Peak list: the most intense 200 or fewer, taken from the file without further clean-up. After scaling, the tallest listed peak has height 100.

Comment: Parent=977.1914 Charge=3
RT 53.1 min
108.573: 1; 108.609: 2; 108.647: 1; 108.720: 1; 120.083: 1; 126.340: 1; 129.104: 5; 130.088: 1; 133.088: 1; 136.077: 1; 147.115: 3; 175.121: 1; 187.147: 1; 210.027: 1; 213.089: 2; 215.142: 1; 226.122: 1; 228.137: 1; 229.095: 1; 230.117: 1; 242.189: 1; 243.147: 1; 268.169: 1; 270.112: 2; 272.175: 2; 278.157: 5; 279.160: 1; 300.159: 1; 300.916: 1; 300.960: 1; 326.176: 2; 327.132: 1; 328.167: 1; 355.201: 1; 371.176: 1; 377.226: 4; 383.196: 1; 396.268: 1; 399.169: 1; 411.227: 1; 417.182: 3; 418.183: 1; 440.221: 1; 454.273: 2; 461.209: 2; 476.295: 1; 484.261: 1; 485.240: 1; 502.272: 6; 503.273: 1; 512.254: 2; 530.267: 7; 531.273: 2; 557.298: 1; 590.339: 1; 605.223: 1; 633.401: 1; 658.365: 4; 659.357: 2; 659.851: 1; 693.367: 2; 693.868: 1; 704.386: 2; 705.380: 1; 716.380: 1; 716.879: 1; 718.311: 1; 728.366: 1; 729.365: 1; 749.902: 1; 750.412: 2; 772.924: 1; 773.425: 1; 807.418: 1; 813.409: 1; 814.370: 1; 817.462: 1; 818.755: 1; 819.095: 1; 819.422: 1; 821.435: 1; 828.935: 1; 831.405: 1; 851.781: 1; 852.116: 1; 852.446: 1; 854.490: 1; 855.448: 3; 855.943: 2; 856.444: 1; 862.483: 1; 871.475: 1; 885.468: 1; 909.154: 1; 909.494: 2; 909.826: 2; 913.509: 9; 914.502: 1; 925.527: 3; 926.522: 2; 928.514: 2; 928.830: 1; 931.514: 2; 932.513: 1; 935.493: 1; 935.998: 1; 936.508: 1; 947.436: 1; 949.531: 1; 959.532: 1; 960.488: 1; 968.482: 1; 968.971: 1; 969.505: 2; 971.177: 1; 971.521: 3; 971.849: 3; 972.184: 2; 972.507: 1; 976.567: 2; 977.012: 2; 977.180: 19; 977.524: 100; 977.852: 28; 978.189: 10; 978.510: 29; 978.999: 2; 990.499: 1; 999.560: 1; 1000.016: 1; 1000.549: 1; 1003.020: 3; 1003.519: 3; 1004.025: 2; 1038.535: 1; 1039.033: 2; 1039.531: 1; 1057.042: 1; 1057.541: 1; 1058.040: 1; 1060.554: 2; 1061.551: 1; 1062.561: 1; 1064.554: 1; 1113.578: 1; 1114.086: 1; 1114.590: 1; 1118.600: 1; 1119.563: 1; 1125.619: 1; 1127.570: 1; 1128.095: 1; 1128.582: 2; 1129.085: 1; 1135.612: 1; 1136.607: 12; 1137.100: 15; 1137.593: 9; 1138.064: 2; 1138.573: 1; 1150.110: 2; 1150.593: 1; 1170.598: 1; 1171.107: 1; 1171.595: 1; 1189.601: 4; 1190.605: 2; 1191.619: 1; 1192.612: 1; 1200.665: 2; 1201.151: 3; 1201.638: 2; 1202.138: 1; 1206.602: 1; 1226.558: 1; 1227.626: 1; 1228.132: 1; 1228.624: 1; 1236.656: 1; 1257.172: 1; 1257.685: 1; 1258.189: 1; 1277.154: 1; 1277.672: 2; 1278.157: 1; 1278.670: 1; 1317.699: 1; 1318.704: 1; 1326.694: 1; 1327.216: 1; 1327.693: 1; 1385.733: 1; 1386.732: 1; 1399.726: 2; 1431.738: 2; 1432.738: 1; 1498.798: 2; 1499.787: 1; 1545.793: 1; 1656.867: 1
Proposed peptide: FGPDLKPVAPTFDINKEENINNVVMK
Match confidence: almost certain
Intensity explained: 39%
Bonds covered: 19 of 25
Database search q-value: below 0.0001
Protein's organism: Leuconostoc gelidum
Order not fixed by the main ion series: F1-G2, P3-D4, P7-V8, P10-D13
Fragment matches: [(147.115, "y1"), (278.157, "y2"), (377.226, "y3"), (476.295, "y4"), (590.339, "y5"), (704.386, "y6"), (817.462, "y7"), (931.514, "y8"), (1060.554, "y9"), (1189.601, "y10"), (1317.699, "y11"), (659.357, "y11²⁺"), (1431.738, "y12"), (716.380, "y12²⁺"), (772.924, "y13²⁺"), (1003.020, "y17²⁺"), (1038.535, "y18²⁺"), (1136.607, "y20²⁺"), (1200.665, "y21²⁺"), (1257.172, "y22²⁺"), (909.154, "y24³⁺"), (417.182, "b4"), (530.267, "b5"), (658.365, "b6"), (854.490, "b8"), (925.527, "b9"), (1385.733, "b13"), (693.367, "b13²⁺"), (1498.798, "b14"), (749.902, "b14²⁺"), (935.493, "b17²⁺"), (1000.016, "b18²⁺"), (1057.042, "b19²⁺"), (1113.578, "b20²⁺"), (1170.598, "b21²⁺"), (1227.626, "b22²⁺"), (1277.154, "b23²⁺"), (1326.694, "b24²⁺"), (129.104, "y1-H2O"), (130.088, "y1-NH3"), (821.435, "y14-H2O²⁺"), (1128.095, "y20-NH3²⁺"), (399.169, "b4-H2O"), (512.254, "b5-H2O"), (502.272, "a5"), (971.177, "p-H2O³⁺"), (971.521, "p-NH3³⁺"), (213.089, "PD internal"), (228.137, "IN internal"), (229.095, "NN internal"), (242.189, "LK internal"), (243.147, "NK internal"), (268.169, "PVA internal"), (270.112, "GPD internal"), (326.176, "PDL internal"), (328.167, "NNV internal"), (383.196, "GPDL internal"), (396.268, "KPVA internal"), (454.273, "PDLK internal"), (461.209, "PTFD internal"), (120.083, "immonium F"), (279.160, "y2 isotope"), (418.183, "b4 isotope"), (503.273, "a5 isotope"), (531.273, "b5 isotope"), (693.868, "b13²⁺ isotope"), (716.879, "y12²⁺ isotope"), (773.425, "y13²⁺ isotope"), (909.494, "y24³⁺ isotope"), (909.826, "y24³⁺ 2nd isotope"), (926.522, "b9 isotope"), (932.513, "y8 isotope"), (935.998, "b17²⁺ isotope"), (936.508, "b17²⁺ 2nd isotope"), (971.849, "p-NH3³⁺ isotope"), (972.184, "p-NH3³⁺ 2nd isotope"), (1003.519, "y17²⁺ isotope"), (1004.025, "y17²⁺ 2nd isotope"), (1039.033, "y18²⁺ isotope"), (1039.531, "y18²⁺ 2nd isotope"), (1057.541, "b19²⁺ isotope"), (1058.040, "b19²⁺ 2nd isotope"), (1061.551, "y9 isotope"), (1062.561, "y9 2nd isotope"), (1114.086, "b20²⁺ isotope"), (1114.590, "b20²⁺ 2nd isotope"), (1137.100, "y20²⁺ isotope"), (1137.593, "y20²⁺ 2nd isotope"), (1171.107, "b21²⁺ isotope"), (1190.605, "y10 isotope"), (1191.619, "y10 2nd isotope"), (1192.612, "y10 3rd isotope"), (1228.132, "b22²⁺ isotope"), (1228.624, "b22²⁺ 2nd isotope"), (1257.685, "y22²⁺ isotope"), (1258.189, "y22²⁺ 2nd isotope"), (1318.704, "y11 isotope"), (1386.732, "b13 isotope"), (1432.738, "y12 isotope")]

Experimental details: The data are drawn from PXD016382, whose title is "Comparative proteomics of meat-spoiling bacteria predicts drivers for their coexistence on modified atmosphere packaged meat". Enzyme: trypsin. Fragmentation by HCD; spectra measured on Q Exactive HF-X.